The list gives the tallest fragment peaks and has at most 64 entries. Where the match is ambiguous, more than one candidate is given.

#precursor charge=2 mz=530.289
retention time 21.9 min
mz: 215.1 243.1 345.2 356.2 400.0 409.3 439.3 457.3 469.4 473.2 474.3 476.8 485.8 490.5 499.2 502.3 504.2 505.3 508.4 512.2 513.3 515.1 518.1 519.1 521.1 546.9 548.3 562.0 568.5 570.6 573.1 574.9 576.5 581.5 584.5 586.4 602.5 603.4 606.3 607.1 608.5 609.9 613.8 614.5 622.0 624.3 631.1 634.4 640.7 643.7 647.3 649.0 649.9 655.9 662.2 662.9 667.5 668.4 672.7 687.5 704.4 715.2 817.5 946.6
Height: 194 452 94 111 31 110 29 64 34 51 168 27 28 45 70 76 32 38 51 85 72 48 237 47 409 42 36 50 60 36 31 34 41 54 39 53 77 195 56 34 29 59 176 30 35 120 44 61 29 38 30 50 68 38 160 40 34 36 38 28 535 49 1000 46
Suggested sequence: LEITEEGLR
Match confidence: confident, 99%
Formula: C45H78N12O17
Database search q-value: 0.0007
Neutral mass: 1058.563 Da
Peak assignments:
- y7, 817.5
- y6, 704.4
- b2, 243.1
- parent-H2O^2, 521.1
- y5, 603.4
- a2, 215.1
- y4, 474.3
- b3, 356.2
- y7^2, 409.3
- y3, 345.2
- y8, 946.6
- b4-H2O, 439.3

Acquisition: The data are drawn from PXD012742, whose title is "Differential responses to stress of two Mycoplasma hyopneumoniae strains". Organisms in this study: Mesomycoplasma hyopneumoniae J and Mesomycoplasma hyopneumoniae 7448. Recorded for this sample: strain: 7448; treatment: control (no stress). Proteolysis: trypsin. Instrument: LTQ Orbitrap Elite; fragmentation: CID. Fragment tolerance: 0.5 m/z.